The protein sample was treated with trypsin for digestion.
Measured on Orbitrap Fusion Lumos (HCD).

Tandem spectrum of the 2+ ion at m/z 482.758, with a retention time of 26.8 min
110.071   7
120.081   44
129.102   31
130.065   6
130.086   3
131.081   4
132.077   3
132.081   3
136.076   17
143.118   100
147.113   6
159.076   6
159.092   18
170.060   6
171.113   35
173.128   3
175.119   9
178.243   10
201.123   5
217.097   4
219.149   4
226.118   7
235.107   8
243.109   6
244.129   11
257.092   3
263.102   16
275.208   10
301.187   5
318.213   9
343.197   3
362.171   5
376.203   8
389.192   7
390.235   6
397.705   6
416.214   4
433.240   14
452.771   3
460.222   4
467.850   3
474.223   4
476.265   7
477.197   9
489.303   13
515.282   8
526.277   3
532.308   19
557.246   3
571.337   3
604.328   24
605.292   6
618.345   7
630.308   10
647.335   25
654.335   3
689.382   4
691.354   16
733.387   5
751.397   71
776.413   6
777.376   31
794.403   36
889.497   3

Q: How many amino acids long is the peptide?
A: Its length is 9 residues.

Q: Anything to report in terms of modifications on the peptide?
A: Nope.

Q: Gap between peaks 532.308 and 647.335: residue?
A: The peaks are 115.027 apart, matching aspartate (D) with residue mass 115.027.

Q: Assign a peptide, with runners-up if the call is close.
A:
1. LGFTIDNGK (prob. 95%)

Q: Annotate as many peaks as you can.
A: imm(F) 120.081 | y1-H2O 129.102 | y1-NH3 130.086 | a2 143.118 | y1 147.113 | b2 171.113 | y7-NH3^2 389.192 | y7^2 397.705 | b5 532.308 | y6-NH3 630.308 | b6 647.335 | y7-NH3 777.376 | y7 794.403

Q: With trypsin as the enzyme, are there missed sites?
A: It has none.